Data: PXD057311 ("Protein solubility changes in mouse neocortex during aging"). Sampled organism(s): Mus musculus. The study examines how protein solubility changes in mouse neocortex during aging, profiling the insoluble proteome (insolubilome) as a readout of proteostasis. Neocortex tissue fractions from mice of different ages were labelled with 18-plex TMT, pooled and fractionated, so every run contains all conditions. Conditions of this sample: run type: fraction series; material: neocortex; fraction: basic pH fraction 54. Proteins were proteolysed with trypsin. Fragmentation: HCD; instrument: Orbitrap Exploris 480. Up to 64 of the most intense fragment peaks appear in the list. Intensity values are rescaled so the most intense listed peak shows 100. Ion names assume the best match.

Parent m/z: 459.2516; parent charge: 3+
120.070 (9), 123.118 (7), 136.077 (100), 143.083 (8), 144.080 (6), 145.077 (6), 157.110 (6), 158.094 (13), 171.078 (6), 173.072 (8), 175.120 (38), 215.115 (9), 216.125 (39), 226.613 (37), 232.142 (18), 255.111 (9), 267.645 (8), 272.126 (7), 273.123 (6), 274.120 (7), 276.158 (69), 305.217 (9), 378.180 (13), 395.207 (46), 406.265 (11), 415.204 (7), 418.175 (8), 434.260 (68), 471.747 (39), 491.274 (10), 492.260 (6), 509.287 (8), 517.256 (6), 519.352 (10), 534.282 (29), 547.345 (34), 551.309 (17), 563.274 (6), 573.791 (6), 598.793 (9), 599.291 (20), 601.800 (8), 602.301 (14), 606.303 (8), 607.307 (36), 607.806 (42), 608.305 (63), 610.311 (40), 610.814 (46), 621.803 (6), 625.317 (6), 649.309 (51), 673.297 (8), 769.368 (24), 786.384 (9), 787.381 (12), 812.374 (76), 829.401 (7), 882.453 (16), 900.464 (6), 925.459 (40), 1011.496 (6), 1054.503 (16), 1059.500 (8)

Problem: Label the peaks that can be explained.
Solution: 175.120 is y1, 232.142 is y2, 395.207 is y3, 551.309 is y4, 276.158 is y4++, 829.401 is y6, 415.204 is y6++, 471.747 is y7++, 434.260 is b1, 547.345 is b2, 491.274 is b5++, 157.110 is y1-H2O, 158.094 is y1-NH3, 215.115 is y2-NH3, 378.180 is y3-NH3, 534.282 is y4-NH3, 267.645 is y4-NH3++, 649.309 is y5-NH3, 812.374 is y6-NH3, 925.459 is y7-NH3, 406.265 is a1, 519.352 is a2, 136.077 is imm. Y, 305.217 is tag ion

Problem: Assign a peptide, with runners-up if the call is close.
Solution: [TMTpro]-EIYDRYGR
Confidence in the match: firm
Could also be: -

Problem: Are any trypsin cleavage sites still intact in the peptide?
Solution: The chain stayed uncut after R5, which makes 1.

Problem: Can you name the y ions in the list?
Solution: y1, y2, y3, y4, y6 and y7.

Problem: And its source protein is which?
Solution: DnaJ homolog subfamily B member 2 (Dnajb2, Q9QYI5), residues 63 to 70.